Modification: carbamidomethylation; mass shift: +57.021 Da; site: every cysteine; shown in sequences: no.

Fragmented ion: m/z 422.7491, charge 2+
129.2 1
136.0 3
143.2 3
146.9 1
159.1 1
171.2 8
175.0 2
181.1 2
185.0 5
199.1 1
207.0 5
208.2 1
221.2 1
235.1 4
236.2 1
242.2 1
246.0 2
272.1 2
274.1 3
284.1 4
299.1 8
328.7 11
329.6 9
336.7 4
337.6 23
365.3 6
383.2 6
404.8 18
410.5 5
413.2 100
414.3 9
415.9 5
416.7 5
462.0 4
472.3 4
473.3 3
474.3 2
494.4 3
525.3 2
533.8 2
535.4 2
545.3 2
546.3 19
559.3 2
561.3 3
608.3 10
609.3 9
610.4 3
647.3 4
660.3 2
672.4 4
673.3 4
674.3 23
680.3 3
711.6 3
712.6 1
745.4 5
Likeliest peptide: VAQYVVR[Label:13C(6)15N(4)] 99%
Backbone bonds with an ion: 6 of 6
Neutral mass: 843.484 Da
Residues the ladder does not order: none
Explained peaks: Imm-Y 136.0 | b2 171.2 | y1 185.0 | y2 284.1 | b3 299.1 | y5^2 337.6 | y3 383.2 | y4 546.3 | b5 561.3 | b6 660.3 | y5 674.3 | y6 745.4

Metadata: The biological material was derived from Homo sapiens. Affinity purification coupled to triple SILAC quantification was used to map the interactomes of the box H/ACA RNP core proteins NHP2 and GAR1 in human cells, to identify assembly intermediates and associated factors. GFP-tagged baits were induced for 3 h in stable cell lines, and GFP-Trap immunoprecipitates from differently labelled control and bait cells were pooled and analysed together. Recorded for this sample: strain: HEK293 Flp-In T-REx; material: GFP-Trap immunoprecipitate from whole-cell extract; treatment: doxycycline induction of GFP-tagged bait; time: 3 h induction; extract: SDS-PAGE gel slices, in-gel trypsin digest; mixed silac conditions: parental control cells (light), GFP-NHP2 (medium), GFP-GAR1 (heavy). Proteins were proteolysed with trypsin. The peptides were measured on LTQ Orbitrap Elite. Fragment m/z values are accurate only to about 0.5.